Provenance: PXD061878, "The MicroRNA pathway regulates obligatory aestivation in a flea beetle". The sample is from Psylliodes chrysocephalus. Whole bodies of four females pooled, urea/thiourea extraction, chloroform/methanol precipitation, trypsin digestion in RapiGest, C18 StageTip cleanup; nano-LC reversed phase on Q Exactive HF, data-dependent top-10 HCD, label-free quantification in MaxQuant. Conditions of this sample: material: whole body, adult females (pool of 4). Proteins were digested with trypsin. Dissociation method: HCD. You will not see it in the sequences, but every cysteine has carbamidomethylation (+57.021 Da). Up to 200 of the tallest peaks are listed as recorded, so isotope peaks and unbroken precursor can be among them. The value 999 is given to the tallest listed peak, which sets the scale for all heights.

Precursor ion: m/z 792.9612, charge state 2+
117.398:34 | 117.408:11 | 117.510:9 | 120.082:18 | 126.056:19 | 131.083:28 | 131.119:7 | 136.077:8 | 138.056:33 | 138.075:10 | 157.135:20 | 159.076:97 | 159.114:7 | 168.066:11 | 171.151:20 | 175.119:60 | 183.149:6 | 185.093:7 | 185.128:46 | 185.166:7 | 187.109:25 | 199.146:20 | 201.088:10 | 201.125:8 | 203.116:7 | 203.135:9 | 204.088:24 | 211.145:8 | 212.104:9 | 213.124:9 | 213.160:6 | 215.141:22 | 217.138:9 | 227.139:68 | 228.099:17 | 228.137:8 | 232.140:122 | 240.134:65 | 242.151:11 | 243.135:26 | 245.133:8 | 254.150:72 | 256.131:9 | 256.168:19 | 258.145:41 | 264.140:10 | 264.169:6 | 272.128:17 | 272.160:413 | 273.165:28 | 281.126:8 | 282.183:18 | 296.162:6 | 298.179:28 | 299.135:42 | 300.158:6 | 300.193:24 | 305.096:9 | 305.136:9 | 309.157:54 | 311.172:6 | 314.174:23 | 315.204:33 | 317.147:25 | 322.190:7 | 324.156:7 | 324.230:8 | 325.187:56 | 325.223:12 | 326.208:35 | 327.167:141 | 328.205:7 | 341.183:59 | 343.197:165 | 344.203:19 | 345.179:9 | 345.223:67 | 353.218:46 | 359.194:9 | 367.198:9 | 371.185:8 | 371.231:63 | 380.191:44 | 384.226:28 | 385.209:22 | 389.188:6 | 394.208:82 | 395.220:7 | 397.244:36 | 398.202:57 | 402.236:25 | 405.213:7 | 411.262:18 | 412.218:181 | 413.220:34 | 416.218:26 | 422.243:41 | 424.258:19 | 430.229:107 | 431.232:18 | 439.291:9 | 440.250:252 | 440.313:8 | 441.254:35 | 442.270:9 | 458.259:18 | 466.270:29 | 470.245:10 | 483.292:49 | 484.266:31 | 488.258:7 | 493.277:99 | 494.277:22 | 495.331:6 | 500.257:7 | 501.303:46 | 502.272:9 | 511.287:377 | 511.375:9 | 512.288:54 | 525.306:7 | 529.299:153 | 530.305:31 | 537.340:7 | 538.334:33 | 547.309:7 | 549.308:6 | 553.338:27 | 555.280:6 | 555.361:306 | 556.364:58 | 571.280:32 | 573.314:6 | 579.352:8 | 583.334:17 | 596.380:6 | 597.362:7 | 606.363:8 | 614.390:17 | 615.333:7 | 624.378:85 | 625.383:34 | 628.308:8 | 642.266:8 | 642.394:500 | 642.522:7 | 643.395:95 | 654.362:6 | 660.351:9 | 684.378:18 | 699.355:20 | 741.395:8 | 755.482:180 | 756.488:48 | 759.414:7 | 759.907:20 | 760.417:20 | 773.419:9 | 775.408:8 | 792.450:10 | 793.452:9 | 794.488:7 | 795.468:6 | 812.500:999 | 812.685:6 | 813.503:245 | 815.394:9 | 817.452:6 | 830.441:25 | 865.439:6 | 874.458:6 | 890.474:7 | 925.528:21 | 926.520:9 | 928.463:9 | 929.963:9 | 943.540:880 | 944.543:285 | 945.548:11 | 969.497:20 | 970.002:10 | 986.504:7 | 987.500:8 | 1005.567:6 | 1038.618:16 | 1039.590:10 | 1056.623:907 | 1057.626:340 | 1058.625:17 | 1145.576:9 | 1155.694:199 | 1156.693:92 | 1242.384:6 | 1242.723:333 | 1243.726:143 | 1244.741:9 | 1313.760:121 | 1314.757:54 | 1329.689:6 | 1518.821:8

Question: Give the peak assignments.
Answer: y1 +R 175.119, y2 +G 232.140, y3 +L 345.223, y5 +PI 555.361, y7 +LS 755.482, y8 +G 812.500, y10 +IM 1056.623, y11 +V 1155.694, y12 +S 1242.723, y13 +A 1313.760, b2 +SA 159.076, b3 +L 272.160, b4 +A 343.197, b5 +S 430.229, b6 +V 529.299, b8 +IM 773.419, b9 +G 830.441, b10 +L 943.540, y5-NH3 538.334, y8-NH3 795.468, y9-NH3 926.520, y10-H2O 1038.618, y10-NH3 1039.590, b3-H2O 254.150, b4-H2O 325.187, b5-H2O 412.218, b6-H2O 511.287, b7-H2O 624.378, b10-H2O 925.528, a2 131.083, a4 315.204, a5 402.236, a6 501.303, int(AL-CO) 157.135, int(SV-CO) 159.114, int(PI-CO) 183.149, int(SP) 185.093, int(AL) 185.128, int(VI-CO) 185.166, int(SV) 187.109, int(LS) 201.125, int(PI) 211.145, int(VI) 213.160, int(IM-CO) 217.138, int(ASV-H2O) 240.134, int(IM) 245.133, int(ALA) 256.168, int(ASV) 258.145, int(SVI-H2O) 282.183, int(LSP) 298.179, int(SVI) 300.193, int(PIL) 324.230, int(VIM) 344.203, int(LASV) 371.231, int(MGLS) 389.188, int(LSPI) 411.262, int(SVIM) 431.232, b3 isotope 273.165, b5-H2O isotope 413.220, b6-H2O isotope 512.288, b6 isotope 530.305, y5 isotope 556.364, b7-H2O isotope 625.383, y7 isotope 756.488, y8 isotope 813.503, b10 isotope 944.543, b10 2nd isotope 945.548, y10 isotope 1057.626, y10 2nd isotope 1058.625, y11 isotope 1156.693, y12 isotope 1243.726, y13 isotope 1314.757

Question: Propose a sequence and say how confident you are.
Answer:
  SALASVIMGLSPILGR, probability 0.99

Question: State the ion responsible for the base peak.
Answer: The ion at m/z 812.500 is y8, corresponding to the last 8 residues (GLSPILGR), charge 1+.

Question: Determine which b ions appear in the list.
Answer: b2, b3, b4, b5, b6, b8, b9 and b10.

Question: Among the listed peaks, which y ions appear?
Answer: y1, y2, y3, y5, y7, y8, y10, y11, y12 and y13.

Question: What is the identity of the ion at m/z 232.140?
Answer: Identity of m/z 232.140: y2 - the last 2 residues (GR), charge 1+.